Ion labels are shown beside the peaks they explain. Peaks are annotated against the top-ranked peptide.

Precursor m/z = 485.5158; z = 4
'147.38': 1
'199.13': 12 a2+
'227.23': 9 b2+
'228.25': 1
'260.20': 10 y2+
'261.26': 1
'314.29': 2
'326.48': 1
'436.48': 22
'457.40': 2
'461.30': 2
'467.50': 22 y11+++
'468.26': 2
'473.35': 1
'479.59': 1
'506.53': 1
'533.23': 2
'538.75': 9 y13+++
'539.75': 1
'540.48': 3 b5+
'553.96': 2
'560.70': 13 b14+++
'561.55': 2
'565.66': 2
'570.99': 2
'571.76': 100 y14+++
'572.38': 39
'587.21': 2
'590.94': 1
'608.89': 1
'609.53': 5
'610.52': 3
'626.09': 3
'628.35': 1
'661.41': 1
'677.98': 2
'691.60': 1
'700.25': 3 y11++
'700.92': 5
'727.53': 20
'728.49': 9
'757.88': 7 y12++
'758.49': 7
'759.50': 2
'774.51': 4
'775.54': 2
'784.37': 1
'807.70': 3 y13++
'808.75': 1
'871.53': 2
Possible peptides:
- LLVVDPETDKYYKDIK, 0.99
PTMs: none
Intensity explained: 54%
Cleavages seen: 5 of 15
Observed mass: 1938.034 Da
Stretches of unproven order: P6-D14, I15-K16

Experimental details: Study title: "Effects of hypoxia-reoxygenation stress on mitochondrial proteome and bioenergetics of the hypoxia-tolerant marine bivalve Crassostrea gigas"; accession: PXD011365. The origin of the sample is Magallana gigas. Experimental condition: material: gill mitochondria; extract: phosphoprotein-enriched mitochondrial proteins. Proteins were digested with trypsin. Fragment masses are of low resolution, good to about 0.5 m/z.